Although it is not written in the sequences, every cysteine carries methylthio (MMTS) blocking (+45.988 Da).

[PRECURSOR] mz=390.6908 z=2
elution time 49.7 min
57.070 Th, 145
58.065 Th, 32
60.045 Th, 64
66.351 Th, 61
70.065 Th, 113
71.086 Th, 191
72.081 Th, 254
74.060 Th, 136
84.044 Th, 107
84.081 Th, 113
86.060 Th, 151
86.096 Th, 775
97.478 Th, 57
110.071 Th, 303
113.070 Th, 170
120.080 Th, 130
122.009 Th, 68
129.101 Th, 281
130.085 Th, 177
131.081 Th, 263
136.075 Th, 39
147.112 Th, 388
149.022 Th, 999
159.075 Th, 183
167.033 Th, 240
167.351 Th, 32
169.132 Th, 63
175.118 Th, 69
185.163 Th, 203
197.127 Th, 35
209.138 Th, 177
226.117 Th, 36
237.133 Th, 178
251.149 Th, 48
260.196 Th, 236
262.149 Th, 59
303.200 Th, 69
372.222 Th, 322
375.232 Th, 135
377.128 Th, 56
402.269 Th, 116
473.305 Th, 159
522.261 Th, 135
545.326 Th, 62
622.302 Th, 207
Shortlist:
- GTCAVGVK: 99%
Modifications: only the fixed ones
Intensity explained: 31%
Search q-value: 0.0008
Taxon: Saccharomyces cerevisiae
Observed mass: 779.367 Da
Peaks accounted for: 72.081 is imm. V | 74.060 is imm. T | 84.081 is imm. K-NH3 | 129.101 is y1-H2O | 130.085 is y1-NH3 | 131.081 is a2 | 147.112 is y1 | 159.075 is b2 | 303.200 is y3 | 377.128 is CAVG internal | 402.269 is y4 | 473.305 is y5 | 622.302 is y6

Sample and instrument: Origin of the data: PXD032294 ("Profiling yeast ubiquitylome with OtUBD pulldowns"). Sample from Saccharomyces cerevisiae. Digested with trypsin. Which instrument? Q Exactive.